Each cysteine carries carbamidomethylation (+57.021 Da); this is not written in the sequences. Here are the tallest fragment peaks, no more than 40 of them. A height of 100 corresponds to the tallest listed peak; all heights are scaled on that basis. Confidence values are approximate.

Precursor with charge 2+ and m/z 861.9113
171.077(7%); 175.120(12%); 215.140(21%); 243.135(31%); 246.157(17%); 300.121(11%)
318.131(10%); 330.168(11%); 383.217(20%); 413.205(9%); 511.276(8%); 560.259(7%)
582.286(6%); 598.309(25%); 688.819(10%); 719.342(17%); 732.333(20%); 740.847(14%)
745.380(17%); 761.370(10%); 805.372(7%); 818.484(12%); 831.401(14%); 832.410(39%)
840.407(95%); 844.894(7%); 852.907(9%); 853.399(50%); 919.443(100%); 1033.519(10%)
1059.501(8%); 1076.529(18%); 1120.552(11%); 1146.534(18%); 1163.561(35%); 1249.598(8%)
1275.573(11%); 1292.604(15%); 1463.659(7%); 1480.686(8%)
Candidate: LESTESR[Deamidated]SSFSQHAR (prob. 99%)
Mods: citrullination on R7; Formula: C70H111N23O28; Calculated mass: 1721.7969 Da; Intensity explained: 75%; Protein match: Prelamin-A/C (LMNA, P02545); Location: 421-435; Species: Homo sapiens; Precursor neutral mass: 1721.808 Da; Residues the ladder does not order: none
Annotated peaks: {"y8": 919.443, "parent-NH3^2": 853.399, "y7": 832.410, "y10": 1163.561, "b2": 243.135, "y5": 598.309, "a2": 215.140, "y13-NH3^2": 732.333, "y3": 383.217, "y10-NH3": 1146.534, "y9": 1076.529, "y6": 745.380, "y2": 246.157, "y11": 1292.604, "y13^2": 740.847, "y1": 175.120, "internal EST-H2O": 300.121, "y11-NH3": 1275.573, "b3": 330.168, "y12-NH3^2": 688.819, "internal EST": 318.131, "parent-H2O^2": 852.907, "b4-H2O": 413.205, "y9-NH3": 1059.501, "y4": 511.276, "y13": 1480.686, "y13-NH3": 1463.659, "y14^2": 805.372, "b5": 560.259, "y10^2": 582.286}

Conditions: The sample analysed here came from Homo sapiens. Sample details: material: saliva; clinical group: healthy. Protease for the digest: trypsin. Frag. method: HCD.